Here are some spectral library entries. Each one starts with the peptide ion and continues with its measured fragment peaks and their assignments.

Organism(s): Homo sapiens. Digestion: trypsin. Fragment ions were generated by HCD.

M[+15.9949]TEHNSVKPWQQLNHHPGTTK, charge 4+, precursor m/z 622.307
110.0717=58 [imm H]
129.1025=58 [y1-H2O]
130.0864=10 [y1-NH3]
147.1130=13 [y1]
248.1608=8 [y2]
249.0907=13 [b2]
284.1391=10 [internal-PW]
320.6743=19 [y6^2]
389.2058=9 [y7^2]
485.2738=13 [y5-H2O]
503.2829=100 [y5]
515.2635=31 [y13^3]
558.2957=8
581.0440=11
581.2943=17
581.5453=12
595.0430=7
595.2943=12
595.5435=9
599.5497=10
599.7993=13
601.8013=8
602.0526=18
602.3032=19
606.3071=34 [parent-CH4SO^4]
606.5571=49 [parent-CH4SO^4 13C]
606.8068=34 [parent-CH4SO^4 13C2]
613.3014=9
613.5488=10
613.7972=11
617.8041=28 [parent-H2O^4]
618.0527=62 [parent-NH3^4]
618.3026=57 [parent-NH3^4 13C]
640.3413=19 [y6]
652.6508=13
658.0126=9 [y17^3]
661.9788=9 [b16^3]
698.0249=9
703.6957=17 [y18^3]
716.2649=10 [b6]
723.8667=11 [y12^2]
733.3295=8 [b12-NH3^2]
740.7079=8
741.3610=11
746.7097=10 [y19^3]
751.3412=8 [b7-CH4SO]
763.3831=8 [y13-H2O^2]
763.8840=13 [y13-NH3^2]
772.3917=65 [y13^2]
774.7057=7
777.4001=8 [y7]
780.4022=7
780.7248=15
787.3541=10
797.3228=18 [b7-H2O]
798.3113=8 [b7-NH3]
815.3342=30 [b7]
836.4359=7 [y14^2]
855.9065=9
891.4453=8 [y8]
892.4429=9 [y8 13C]
915.4276=7 [b15-NH3^2]
923.9371=23 [b15^2]
943.4276=10 [b8]
ID confidence: firm, 99%

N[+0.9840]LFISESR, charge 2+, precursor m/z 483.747
120.0811=57 [imm F]
129.1023=1
155.1181=5
162.0913=4
173.1281=1
175.1193=6 [y1]
183.1136=7
184.0973=5
200.1392=3
201.1236=100 [a2]
207.1127=8
217.0975=6
229.1185=32 [b2]
233.1651=32 [internal-LF-CO]
235.1075=4
245.1250=1 [y2-NH3]
261.1602=11 [internal-LF]
262.1506=29 [y2]
288.1351=6
303.1711=4
330.1805=5
331.1643=22
348.1924=3 [a3]
358.1778=2 [b3-H2O]
376.1872=20 [b3]
391.1945=6 [y3]
417.2459=3
446.7945=1
460.2186=2 [y4-H2O]
461.2747=1 [internal-LFIS]
464.8091=3
465.8066=1
478.2261=99 [y4]
546.2839=6
547.2946=3
591.3098=57 [y5]
659.3727=6
730.4081=9
738.3774=68 [y6]
817.4438=4
ID confidence: firm, 99%

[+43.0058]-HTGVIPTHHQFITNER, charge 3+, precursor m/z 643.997
110.0719=57 [imm H]
153.0778=33 [a1]
175.1196=23 [y1]
181.0727=42 [b1]
221.1037=6 [internal-TH-H2O]
221.1293=27
239.1151=14 [internal-TH]
249.1247=11
249.1598=6
258.1460=11 [internal-TGV]
278.0899=11
282.1211=9 [b2]
286.1408=8
302.0993=6
322.1160=12
350.1351=6
364.1522=6
365.1949=9
392.1833=13
393.1893=16
399.2259=7
421.1843=26
438.2112=6 [b4]
442.2325=6
472.3260=28
481.7531=6
516.2803=7
519.2540=7 [y4]
522.7664=42 [y8^2]
534.2681=6
562.7961=9
591.2961=18 [y9^2]
603.3115=9
615.3361=54
617.9821=6
623.6581=100
629.6616=62
632.3141=19
632.6523=39
636.3140=9
637.9935=13 [parent-H2O^3]
638.3240=43 [parent-NH3^3]
641.3137=6 [b11-NH3^2]
681.8408=8 [y11-NH3^2]
690.3477=91 [y11^2]
691.8337=7
692.3336=7
700.8356=10
746.8899=48 [y12^2]
750.3831=7
757.8571=18
779.4093=31 [y6]
796.4259=9 [y13^2]
824.9366=46 [y14^2]
866.4559=6 [y15-H2O^2]
866.9548=8 [y15-H2O^2 13C]
875.4595=57 [y15^2]
880.4508=7
882.4559=9
907.4684=33 [y7]
924.4505=9
1039.4733=30
1044.5297=18 [y8]
1379.6891=11 [y11]
ID confidence: firm, 99%

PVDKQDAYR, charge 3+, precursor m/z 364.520
110.0723=33
114.2557=2
118.6393=3
129.0942=4
129.1030=63
136.0761=17 [imm Y]
141.8196=3
149.0240=7
155.4680=3
158.0931=8 [y1-NH3]
159.1135=100
169.1343=57 [a2]
172.2391=3
175.1196=42 [y1]
183.1005=8
183.1501=3
185.0417=3
187.1080=7
197.1285=15 [b2]
199.0590=4
203.0540=6
205.0975=4
206.0936=3
209.0928=7
215.1411=4
216.4962=4
222.1251=4
226.1198=41
244.1302=17 [internal-DK]
262.1521=95
312.1560=20 [b3]
320.2438=4
321.1577=8 [y2-NH3]
329.1805=5
338.1841=37 [y2]
346.1867=5
346.2237=15
375.1898=6
391.2081=5 [y3-H2O]
409.2210=79 [y3]
411.5398=4
453.2446=5
524.2486=82 [y4]
540.2429=48
561.8490=5
634.2990=6 [y5-H2O]
635.2811=28 [y5-NH3]
652.3070=65 [y5]
780.4041=7 [y6]
788.4294=5
ID confidence: good, 90%